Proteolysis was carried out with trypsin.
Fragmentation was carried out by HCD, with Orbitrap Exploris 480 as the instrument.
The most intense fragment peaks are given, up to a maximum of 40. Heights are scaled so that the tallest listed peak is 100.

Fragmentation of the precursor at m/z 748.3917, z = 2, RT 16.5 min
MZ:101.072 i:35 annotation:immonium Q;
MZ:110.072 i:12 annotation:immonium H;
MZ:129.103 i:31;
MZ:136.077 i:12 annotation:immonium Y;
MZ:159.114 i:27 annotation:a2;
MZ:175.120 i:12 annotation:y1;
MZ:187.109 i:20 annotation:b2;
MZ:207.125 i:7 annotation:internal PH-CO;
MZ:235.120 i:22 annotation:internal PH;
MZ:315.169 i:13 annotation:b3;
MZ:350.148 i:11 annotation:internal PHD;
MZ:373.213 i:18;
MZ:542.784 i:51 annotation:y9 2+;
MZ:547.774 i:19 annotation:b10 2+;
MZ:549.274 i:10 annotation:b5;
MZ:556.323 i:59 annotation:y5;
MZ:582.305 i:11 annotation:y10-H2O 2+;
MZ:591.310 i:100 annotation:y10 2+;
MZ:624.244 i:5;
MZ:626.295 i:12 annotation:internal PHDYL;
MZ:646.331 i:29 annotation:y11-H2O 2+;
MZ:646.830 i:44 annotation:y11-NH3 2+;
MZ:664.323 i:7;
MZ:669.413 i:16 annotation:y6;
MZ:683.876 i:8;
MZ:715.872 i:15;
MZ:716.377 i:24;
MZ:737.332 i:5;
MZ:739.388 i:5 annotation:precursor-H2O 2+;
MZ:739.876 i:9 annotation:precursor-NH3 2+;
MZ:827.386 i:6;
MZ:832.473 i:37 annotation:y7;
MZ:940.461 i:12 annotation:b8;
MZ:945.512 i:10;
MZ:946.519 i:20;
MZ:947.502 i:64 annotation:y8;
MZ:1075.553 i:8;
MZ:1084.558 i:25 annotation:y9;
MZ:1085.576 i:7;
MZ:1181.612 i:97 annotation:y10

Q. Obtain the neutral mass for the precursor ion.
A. Mass (neutral) 1494.769 Da, computed as (m/z − 1.00728) × 2.

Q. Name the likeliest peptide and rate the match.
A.
  SVQPHDYLPGQVR: 0.99

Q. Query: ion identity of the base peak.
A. The ion y10 2+ accounts for m/z 591.310: the last 10 residues (PHDYLPGQVR), charge 2+.

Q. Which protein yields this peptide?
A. NAD dependent epimerase/dehydratase family (DEACI_2861, A0A8S0W423), residues 304 to 316.

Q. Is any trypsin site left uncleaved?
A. No missed cleavages.

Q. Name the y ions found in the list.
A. y1, y5, y6, y7, y8, y9 and y10.